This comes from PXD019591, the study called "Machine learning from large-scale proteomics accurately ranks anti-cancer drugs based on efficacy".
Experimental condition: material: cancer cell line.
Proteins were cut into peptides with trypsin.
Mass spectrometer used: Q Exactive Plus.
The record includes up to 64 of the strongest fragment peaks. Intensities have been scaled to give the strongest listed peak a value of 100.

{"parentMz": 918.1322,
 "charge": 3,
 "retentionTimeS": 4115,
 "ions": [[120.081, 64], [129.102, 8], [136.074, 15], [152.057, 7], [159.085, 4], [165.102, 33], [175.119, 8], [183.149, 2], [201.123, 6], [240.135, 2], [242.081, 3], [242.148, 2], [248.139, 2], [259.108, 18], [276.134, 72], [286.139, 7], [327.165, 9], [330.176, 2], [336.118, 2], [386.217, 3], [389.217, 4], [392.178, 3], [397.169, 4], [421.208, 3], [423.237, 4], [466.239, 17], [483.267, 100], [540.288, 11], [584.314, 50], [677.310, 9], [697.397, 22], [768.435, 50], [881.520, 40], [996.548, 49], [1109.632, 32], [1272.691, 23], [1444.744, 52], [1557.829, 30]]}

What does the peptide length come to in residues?
Its length is 24 residues.

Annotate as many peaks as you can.
175.119 [y1 +R], 386.217 [y3 +PN], 483.267 [y4 +P], 584.314 [y5 +T], 697.397 [y6 +I], 768.435 [y7 +A], 881.520 [y8 +I], 996.548 [y9 +D], 1109.632 [y10 +L], 1272.691 [y11 +Y], 1444.744 [y13 +GD], 1557.829 [y14 +I], 466.239 [y4-NH3], 242.148 [int LQ], 248.139 [int FQ-CO], 276.134 [int FQ], 286.139 [int IGD], 336.118 [int GDY], 389.217 [int FQI], 392.178 [int DYL], 120.081 [immonium F], 136.074 [immonium Y]

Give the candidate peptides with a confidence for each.
SM[+15.9949]TLQSQKFQIGDYLDIAITPPNR
Confidence: 0.99
Other candidates: none

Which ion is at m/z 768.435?
Identity of m/z 768.435: y7 - the last 7 residues (AITPPNR), charge 1+.

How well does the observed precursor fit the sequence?
Theoretical m/z 918.1373; mass error -5.6 ppm.

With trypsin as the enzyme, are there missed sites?
missed=1; after K8.